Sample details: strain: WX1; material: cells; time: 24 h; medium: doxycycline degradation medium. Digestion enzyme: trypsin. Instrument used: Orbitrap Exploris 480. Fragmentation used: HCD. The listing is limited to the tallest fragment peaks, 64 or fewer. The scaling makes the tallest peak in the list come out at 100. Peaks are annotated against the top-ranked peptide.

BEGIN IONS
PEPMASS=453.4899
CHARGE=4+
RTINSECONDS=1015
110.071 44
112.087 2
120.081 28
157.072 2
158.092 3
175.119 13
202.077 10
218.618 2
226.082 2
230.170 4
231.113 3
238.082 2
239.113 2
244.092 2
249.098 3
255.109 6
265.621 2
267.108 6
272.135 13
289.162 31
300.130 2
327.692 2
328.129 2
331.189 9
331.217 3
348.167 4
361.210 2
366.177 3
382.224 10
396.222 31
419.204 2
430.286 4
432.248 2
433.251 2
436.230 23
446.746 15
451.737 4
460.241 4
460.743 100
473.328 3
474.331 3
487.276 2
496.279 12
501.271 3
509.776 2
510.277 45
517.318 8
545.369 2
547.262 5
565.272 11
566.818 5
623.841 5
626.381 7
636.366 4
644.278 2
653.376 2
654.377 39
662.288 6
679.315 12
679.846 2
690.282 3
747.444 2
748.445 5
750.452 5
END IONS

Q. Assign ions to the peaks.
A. 175.119: y1 +R; 289.162: y2 +N; 436.230: y3 +F; 218.618: y3^2+; 565.272: y4 +E; 679.315: y5 +N; 331.217: b1 +[TMT6plex]-T; 430.286: b2 +V; 517.318: b3 +S; 654.377: b4 +H; 327.692: b4^2+; 396.222: b5^2+ +H; 460.743: b6^2+ +E; 510.277: b7^2+ +V; 566.818: b8^2+ +I; 623.841: b9^2+ +N; 158.092: y1-NH3; 272.135: y2-NH3; 419.204: y3-NH3; 547.262: y4-H2O; 662.288: y5-NH3; 636.366: b4-H2O; 451.737: b6-H2O^2+; 501.271: b7-H2O^2+; 679.846: b10-NH3^2+; 626.381: a4; 226.082: internal NE-H2O; 239.113: internal HE-CO; 244.092: internal NE; 249.098: internal HE-H2O; 267.108: internal HE; 348.167: internal HEV-H2O; 366.177: internal HEV; 110.071: imm H; 112.087: imm R-NH3; 120.081: imm F; 230.170: intact tag

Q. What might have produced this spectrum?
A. [TMT6plex]-TVSHHEVINEFNR
Estimated confidence: almost certain, 99%

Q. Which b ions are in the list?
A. b1, b2, b3, b4, b5, b6, b7, b8 and b9.